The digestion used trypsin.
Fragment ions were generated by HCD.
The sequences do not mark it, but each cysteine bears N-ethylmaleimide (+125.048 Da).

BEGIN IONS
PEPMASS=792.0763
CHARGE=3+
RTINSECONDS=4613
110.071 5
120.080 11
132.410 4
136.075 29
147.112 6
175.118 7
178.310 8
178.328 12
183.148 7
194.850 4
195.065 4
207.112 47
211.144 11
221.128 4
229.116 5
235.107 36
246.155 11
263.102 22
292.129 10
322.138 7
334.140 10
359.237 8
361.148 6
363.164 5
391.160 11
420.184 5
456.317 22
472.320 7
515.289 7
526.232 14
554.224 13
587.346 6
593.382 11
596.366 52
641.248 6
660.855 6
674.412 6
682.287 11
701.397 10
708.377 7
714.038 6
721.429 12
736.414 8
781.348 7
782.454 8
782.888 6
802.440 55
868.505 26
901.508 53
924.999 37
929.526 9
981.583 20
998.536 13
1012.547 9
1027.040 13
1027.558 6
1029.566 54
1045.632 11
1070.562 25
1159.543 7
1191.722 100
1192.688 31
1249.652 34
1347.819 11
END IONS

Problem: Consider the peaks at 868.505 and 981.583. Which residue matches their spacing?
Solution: That is a gap of 113.078, so it matches leucine or isoleucine (L/I) (residue mass 113.084).

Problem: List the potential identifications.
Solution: AYSGFGNNSEGVPLLFQHPIVK, almost certain

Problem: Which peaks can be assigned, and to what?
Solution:
mz,ion
110.071,imm(H)
120.080,imm(F)
136.075,imm(Y)
147.112,y1
183.148,internal-PL-CO
207.112,a2
211.144,internal-PL
235.107,b2
292.129,internal-SGF
322.138,b3
361.148,b4-H2O
456.317,y4
526.232,b5
593.382,y5
596.366,y10^2+
674.412,y12^2+
714.038,y20^3+
721.429,y6
736.414,internal-PLLFQH
782.454,y14^2+
868.505,y7
924.999,y17^2+
981.583,y8
998.536,y18^2+
1027.040,y19^2+
1070.562,y20^2+
1191.722,y10
1347.819,y12